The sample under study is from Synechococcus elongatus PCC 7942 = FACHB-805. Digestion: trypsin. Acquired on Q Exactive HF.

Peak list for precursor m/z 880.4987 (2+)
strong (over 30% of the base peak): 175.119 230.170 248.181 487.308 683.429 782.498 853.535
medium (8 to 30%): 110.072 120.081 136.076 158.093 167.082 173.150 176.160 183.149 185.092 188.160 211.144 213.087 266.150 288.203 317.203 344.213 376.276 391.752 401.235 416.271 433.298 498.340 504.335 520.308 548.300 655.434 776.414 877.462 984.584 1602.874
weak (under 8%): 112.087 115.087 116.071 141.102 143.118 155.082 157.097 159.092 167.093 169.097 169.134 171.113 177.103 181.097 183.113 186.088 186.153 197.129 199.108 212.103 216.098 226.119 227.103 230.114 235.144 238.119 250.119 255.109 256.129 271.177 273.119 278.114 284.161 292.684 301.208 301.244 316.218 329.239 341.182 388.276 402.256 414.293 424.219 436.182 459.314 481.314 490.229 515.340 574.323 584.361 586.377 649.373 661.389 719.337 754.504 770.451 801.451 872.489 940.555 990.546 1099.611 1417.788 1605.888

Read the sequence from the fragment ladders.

The precursor at m/z 880.4987, charge 2+, has a neutral mass of 1758.983 Da.

The y series goes from the C-terminus, and its starting value is water plus a proton (19.018):
y1 175.119: +156.101 = R
y2 288.203: +113.084 = L/I
y4 498.340: +210.137 = possibly L/I + P (order not shown)
y 770.451: +272.111 = an unresolved gap
y 984.584: +214.133 = possibly L/I + T (order not shown)
y 1099.611: +115.027 = D
Subtract the last y ion from the whole peptide (MH+): 660.38 = an unresolved gap

With a proton (1.007) as the starting point, the b ladder from the N-terminus reads:
b1 344.213: +343.206 = N with the terminal +229.16
b2 401.235: +57.022 = G
b3 548.300: +147.065 = F
b4 661.389: +113.089 = L/I
b5 776.414: +115.025 = D
b6 877.462: +101.048 = T
b7 990.546: +113.084 = L/I

Reading, N- to C-terminus: [TMT6plex]-NGFLDTL[272.111 Da][210.137 Da]LR (unresolved stretches are given as masses). L = Leu or Ile.

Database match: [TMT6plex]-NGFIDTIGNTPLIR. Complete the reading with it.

The gap of 272.111 is GNT, calculated 272.112.
The gap of 210.137 is PL, calculated 210.137.
Whole peptide: calculated 1758.983 Da, measured 1758.983.

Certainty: secure, 99%
Fragment annotation: 112.09 immonium R-NH3, 120.08 immonium F, 158.09 y1-NH3, 175.12 y1, 230.17 intact tag, 255.11 internal GNT-H2O, 271.18 y2-NH3, 273.12 internal GNT, 288.20 y2, 316.22 a1, 344.21 b1, 401.24 b2, 481.31 y4-NH3, 498.34 y4, 520.31 a3, 548.30 b3, 661.39 b4, 770.45 y7, 776.41 b5, 877.46 b6, 984.58 y9, 990.55 b7, 1099.61 y10